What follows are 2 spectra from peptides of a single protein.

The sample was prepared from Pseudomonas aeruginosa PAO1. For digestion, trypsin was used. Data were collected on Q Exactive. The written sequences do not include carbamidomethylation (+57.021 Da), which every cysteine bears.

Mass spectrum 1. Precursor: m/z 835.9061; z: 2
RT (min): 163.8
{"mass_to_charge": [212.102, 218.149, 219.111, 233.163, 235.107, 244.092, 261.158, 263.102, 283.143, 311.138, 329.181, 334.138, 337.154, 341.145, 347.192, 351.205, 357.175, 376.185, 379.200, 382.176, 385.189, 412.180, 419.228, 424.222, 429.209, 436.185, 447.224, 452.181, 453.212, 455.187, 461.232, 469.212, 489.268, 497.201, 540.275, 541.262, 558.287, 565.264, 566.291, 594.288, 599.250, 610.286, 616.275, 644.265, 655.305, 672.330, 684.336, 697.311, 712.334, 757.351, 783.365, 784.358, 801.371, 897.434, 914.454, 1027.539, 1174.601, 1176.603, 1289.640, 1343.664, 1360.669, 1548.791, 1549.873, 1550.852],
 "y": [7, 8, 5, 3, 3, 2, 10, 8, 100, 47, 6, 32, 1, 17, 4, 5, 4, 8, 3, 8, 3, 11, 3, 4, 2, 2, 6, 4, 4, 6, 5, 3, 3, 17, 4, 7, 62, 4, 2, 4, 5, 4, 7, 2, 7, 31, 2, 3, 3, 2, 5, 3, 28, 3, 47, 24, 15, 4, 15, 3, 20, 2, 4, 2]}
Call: YFADFLLENPNEAK
Match probability: 99%
Fragment matches: 212.10: internal-NP | 218.15: y2 | 219.11: internal-FA | 233.16: internal-FL-CO | 235.11: internal-DF-CO | 244.09: internal-EN | 261.16: internal-FL | 263.10: internal-DF | 283.14: a2 | 311.14: b2 | 329.18: y3-H2O | 334.14: internal-FAD | 341.15: internal-ENP | 347.19: y3 | 357.18: internal-LEN | 376.19: internal-DFL | 382.18: b3 | 412.18: internal-PNEA | 447.22: internal-ADFL | 455.19: internal-ENPN | 461.23: y4 | 489.27: internal-DFLL | 497.20: b4 | 540.28: y5-H2O | 541.26: y5-NH3 | 558.29: y5 | 616.28: a5 | 644.27: b5 | 655.31: y6-NH3 | 672.33: y6 | 757.35: b6 | 783.37: y7-H2O | 801.37: y7 | 897.43: y8-NH3 | 914.45: y8 | 1027.54: y9 | 1174.60: y10 | 1289.64: y11 | 1360.67: y12

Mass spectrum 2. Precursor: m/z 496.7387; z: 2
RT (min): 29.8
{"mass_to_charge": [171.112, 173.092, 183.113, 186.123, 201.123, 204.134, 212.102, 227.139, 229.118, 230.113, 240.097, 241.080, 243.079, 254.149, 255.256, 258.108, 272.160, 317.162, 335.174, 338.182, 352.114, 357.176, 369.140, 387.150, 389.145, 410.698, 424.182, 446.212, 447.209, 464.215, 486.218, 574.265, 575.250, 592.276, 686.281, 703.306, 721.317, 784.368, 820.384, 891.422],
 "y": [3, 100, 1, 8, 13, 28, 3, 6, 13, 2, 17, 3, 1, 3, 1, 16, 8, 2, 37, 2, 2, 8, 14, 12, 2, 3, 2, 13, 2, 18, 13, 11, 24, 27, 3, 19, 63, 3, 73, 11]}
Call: TAVEQEMGK
Match probability: 99%
Fragment matches: 171.11: internal-AV | 173.09: b2 | 186.12: y2-H2O | 201.12: internal-VE-CO | 204.13: y2 | 229.12: internal-VE | 230.11: internal-EQ-CO | 240.10: internal-EQ-H2O | 254.15: b3-H2O | 258.11: internal-EQ | 272.16: b3 | 317.16: y3-H2O | 335.17: y3 | 357.18: internal-VEQ | 369.14: internal-EQE-H2O | 387.15: internal-EQE | 389.15: internal-QEM | 410.70: y7 2+ | 446.21: y8 2+ | 464.22: y4 | 486.22: internal-VEQE | 574.27: y5-H2O | 575.25: y5-NH3 | 592.28: y5 | 703.31: y6-H2O | 721.32: y6 | 820.38: y7 | 891.42: y8

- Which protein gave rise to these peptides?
  DNA gyrase subunit B (gyrB, Q9I7C2).

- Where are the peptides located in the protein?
  TAVEQEMGK (349-357), YFADFLLENPNEAK (358-371).

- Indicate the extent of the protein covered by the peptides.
  23 of its 806 residues (3%).